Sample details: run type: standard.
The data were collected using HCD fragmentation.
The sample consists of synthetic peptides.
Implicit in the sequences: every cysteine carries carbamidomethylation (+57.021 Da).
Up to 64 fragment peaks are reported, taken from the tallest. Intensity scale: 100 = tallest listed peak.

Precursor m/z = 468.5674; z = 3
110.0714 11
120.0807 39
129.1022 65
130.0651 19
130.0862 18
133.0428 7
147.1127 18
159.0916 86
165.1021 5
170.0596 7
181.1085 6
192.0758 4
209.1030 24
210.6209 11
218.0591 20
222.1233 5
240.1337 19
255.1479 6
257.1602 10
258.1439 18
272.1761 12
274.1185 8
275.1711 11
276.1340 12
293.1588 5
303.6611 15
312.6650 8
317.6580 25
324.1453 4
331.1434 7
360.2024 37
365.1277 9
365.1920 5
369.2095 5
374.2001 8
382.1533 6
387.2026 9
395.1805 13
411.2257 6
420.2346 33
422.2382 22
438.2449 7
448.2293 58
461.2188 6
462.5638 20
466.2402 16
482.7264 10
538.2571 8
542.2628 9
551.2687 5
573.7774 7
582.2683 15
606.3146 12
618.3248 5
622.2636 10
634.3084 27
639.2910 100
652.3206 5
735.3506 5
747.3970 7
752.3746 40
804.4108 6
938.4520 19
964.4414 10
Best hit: EKAHWLGCFQK
How sure: very high
Elemental formula: C64H94N18O16S
Calculated mass: 1402.6816 Da
Error: -0.9 ppm
Cleavages seen: 9 of 10
Precursor neutral mass: 1402.680 Da
Matched peaks: 147.1127 y1, 275.1711 y2, 422.2382 y3, 582.2683 y4, 639.2910 y5, 752.3746 y6, 938.4520 y7, 538.2571 y8^2, 573.7774 y9^2, 258.1439 b2, 466.2402 b4, 652.3206 b5, 129.1022 y1-18, 130.0862 y1-17, 257.1602 y2-18, 622.2636 y5-17, 735.3506 y6-17, 461.2188 y7-17^2, 240.1337 b2-18, 448.2293 b4-18, 634.3084 b5-18, 317.6580 b5-18^2, 747.3970 b6-18, 374.2001 b6-18^2, 804.4108 b7-18, 964.4414 b8-18, 482.7264 b8-18^2, 438.2449 a4, 462.5638 precursor-18^3, 181.1085 internal AH-28, 209.1030 internal AH, 218.0591 internal GC, 276.1340 internal FQ, 324.1453 internal HW, 331.1434 internal LGC, 365.1277 internal GCF, 395.1805 internal AHW, 110.0714 imm(H), 120.0807 imm(F), 133.0428 imm(C(cam)), 159.0916 imm(W)